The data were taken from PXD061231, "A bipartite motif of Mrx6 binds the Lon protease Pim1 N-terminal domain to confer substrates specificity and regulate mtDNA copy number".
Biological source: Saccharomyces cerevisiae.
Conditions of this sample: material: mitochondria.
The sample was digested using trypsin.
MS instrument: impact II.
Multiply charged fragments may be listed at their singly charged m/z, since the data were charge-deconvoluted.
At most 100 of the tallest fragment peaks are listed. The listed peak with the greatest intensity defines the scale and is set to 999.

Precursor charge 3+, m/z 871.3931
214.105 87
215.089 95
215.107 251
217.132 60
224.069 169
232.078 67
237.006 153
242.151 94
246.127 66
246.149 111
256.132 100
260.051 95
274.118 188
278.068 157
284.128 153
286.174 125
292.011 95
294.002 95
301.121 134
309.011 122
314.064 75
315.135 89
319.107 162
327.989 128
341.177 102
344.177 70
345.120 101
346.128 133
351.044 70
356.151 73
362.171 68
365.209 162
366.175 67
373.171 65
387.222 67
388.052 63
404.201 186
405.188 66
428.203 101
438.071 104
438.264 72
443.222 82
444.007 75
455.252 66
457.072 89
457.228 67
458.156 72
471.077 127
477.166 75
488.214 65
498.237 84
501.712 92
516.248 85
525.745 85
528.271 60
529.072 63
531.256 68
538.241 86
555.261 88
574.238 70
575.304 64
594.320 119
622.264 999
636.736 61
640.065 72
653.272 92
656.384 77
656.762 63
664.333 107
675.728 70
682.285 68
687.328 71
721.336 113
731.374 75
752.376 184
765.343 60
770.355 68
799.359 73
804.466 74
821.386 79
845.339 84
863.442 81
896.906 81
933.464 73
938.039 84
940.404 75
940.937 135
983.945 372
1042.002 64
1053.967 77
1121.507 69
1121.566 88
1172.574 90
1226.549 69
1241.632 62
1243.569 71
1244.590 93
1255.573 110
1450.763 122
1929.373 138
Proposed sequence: DVSAC[Carbamidomethyl]ISSGSFQHDGMIVVPC[Carbamidomethyl]SMK, 0.90
Modified residues: carbamidomethylation on C5 and carbamidomethylation on C21
Formula: C108H174N30O37S4
Theoretical neutral mass: 2611.1539 Da
Matched intensity: 18%
Bonds covered: 7 of 23
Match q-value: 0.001
Protein match: Flavin prenyltransferase PAD1, mitochondrial (PAD1, P33751)
Protein's organism: Saccharomyces cerevisiae
Ions assigned:
mz,ion
622.264,y5
721.336,y6
1121.566,y10
687.328,y12++
896.906,y16++
983.945,y18++
373.171,b4
284.128,b3-H2O